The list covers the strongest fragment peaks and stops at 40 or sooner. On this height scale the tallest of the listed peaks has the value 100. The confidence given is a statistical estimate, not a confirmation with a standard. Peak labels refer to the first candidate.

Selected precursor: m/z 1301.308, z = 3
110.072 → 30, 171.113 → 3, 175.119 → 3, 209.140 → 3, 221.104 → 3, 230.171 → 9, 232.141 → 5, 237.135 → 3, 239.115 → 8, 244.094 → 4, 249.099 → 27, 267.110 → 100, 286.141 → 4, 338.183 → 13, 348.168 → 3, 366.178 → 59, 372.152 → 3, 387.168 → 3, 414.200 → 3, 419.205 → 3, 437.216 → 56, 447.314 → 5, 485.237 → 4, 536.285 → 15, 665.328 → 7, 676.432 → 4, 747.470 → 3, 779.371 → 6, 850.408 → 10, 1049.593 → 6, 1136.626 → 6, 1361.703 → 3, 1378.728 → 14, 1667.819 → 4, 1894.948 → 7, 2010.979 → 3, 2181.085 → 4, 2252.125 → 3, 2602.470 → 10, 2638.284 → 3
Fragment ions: 175.119: y1, 232.141: y2, 676.432: y4, 747.470: y5, 1049.593: y9, 1136.626: y10, 1378.728: y12, 1667.819: y15, 1894.948: y17, 267.110: b2, 366.178: b3, 437.216: b4, 536.285: b5, 665.328: b6, 779.371: b7, 850.408: b8, 1361.703: y12-NH3, 249.099: b2-H2O, 348.168: b3-H2O, 419.205: b4-H2O, 239.115: a2, 338.183: a3, 171.113: int(VA), 209.140: int(HV-CO), 237.135: int(HV), 244.094: int(EN), 286.141: int(GLD), 372.152: int(DQQ), 414.200: int(AVEN), 485.237: int(LDQQ), 110.072: Imm-H, 230.171: cleaved tag
Likeliest peptide: (+42.01)-SHVAVENALGLDQQFAGLDLNSSDNQSGGSTASK(+229.16)GR
Match confidence: 90%
Share of listed intensity explained: 93% | From protein: ATP-dependent RNA helicase DDX3X (DDX3X, O00571) | Protein's organism: Homo sapiens

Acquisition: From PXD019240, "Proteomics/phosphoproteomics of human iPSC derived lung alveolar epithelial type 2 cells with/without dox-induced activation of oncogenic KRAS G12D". Organism of origin: Homo sapiens. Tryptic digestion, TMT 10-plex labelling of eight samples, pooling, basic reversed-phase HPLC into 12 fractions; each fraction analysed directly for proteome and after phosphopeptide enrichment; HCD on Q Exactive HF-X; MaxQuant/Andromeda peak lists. Sample details: strain: iPSC line with NKX2-1 GFP and SFTPC tdTomato reporters; material: iPSC-derived alveolar epithelial type 2 cells; genotype: doxycycline-inducible KRAS G12D in AAVS1; extract: whole proteome; tmt mix: doxycycline vs vehicle. Digestion: trypsin. MS/MS acquired on Q Exactive HF-X. The software merged each recognised isotope cluster into one peak at charge 1.